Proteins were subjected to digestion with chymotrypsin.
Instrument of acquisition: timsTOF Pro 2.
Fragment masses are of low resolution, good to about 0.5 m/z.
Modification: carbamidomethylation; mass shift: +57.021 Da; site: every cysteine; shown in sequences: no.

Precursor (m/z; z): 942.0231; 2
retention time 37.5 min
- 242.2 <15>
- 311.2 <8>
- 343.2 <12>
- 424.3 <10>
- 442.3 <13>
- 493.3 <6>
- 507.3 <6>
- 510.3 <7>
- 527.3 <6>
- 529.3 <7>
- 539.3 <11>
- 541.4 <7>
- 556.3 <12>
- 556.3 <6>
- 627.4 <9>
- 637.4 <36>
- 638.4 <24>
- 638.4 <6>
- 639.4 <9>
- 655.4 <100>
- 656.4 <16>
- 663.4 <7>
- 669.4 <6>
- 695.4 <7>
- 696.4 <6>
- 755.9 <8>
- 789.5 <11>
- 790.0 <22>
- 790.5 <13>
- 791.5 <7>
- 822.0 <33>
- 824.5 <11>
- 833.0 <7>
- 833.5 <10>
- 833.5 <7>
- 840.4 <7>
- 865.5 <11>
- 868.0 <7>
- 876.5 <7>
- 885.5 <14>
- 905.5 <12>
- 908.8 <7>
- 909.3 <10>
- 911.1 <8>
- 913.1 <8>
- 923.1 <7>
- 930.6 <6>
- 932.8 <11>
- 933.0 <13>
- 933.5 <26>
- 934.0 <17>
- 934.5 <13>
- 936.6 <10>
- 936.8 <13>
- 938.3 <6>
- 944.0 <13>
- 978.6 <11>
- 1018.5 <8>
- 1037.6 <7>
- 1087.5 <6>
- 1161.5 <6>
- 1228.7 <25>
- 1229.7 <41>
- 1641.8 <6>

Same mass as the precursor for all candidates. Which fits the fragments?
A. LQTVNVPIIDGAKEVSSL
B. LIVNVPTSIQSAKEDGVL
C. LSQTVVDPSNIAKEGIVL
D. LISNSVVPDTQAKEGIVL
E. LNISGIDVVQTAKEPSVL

A, sequence LQTVNVPIIDGAKEVSSL.

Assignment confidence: secure, 99%
Fragment ions:
b6 655.4
b6-H2O 637.4
y12 1228.7
b6 13C 656.4
b2 242.2
y17²⁺ 885.5
prec-H2O²⁺ 933.0
y8 790.5
b4 442.3
b3 343.2
y9 905.5
b5 556.3
b9 978.6
b8 865.5
b5-NH3 539.3
b15²⁺ 789.5
b4-H2O 424.3
a6 627.4
y10 1018.5
b16²⁺ 833.0
y8 13C 791.5
y16 1641.8